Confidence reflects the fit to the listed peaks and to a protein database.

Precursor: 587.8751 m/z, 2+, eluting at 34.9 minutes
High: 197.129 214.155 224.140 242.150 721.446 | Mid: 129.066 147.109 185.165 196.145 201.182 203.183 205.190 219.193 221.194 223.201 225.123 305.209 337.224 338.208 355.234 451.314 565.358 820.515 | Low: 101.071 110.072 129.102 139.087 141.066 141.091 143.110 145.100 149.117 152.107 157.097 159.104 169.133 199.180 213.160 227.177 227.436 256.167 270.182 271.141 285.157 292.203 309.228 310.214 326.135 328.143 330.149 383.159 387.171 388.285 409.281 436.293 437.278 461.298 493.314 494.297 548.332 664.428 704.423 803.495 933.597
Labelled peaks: {"y(1) +K[iTRAQ8plex]": 451.314, "y(2) +N": 565.358, "y(3) +V": 664.428, "y(4) +G": 721.446, "y(5) +V": 820.515, "y(6) +I": 933.597, "b(2) +QL": 242.150, "b(3) +I": 355.234, "y(2)-NH3": 548.332, "y(4)-NH3": 704.423, "y(5)-NH3": 803.495, "b(2)-H2O": 224.140, "b(2)-NH3": 225.123, "b(3)-H2O": 337.224, "b(3)-NH3": 338.208, "b(4)-H2O": 436.293, "b(4)-NH3": 437.278, "b(5)-H2O": 493.314, "b(5)-NH3": 494.297, "a(1)": 101.071, "a(2)": 214.155, "VG-CO internal": 129.102, "VG internal": 157.097, "IV-CO internal": 185.165, "IV internal": 213.160, "IVG internal": 270.182, "GVN internal": 271.141, "cleaved tag": 305.209}
Sequence: QLIVGVNK[iTRAQ8plex]
Match confidence: confident, 98%
Monoisotopic mass: 1173.7388 Da | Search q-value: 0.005 | Observed mass: 1173.736 Da

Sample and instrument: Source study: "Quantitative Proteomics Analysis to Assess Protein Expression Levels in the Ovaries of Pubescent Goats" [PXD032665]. The sample originates from Capra hircus. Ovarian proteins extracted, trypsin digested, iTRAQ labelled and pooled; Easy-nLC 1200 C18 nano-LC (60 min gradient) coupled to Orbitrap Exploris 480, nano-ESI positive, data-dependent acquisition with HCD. Experimental condition: strain: Anhui white goat; material: ovary; itraq mix: prepubertal and pubertal ovaries. Proteolytic enzyme: trypsin.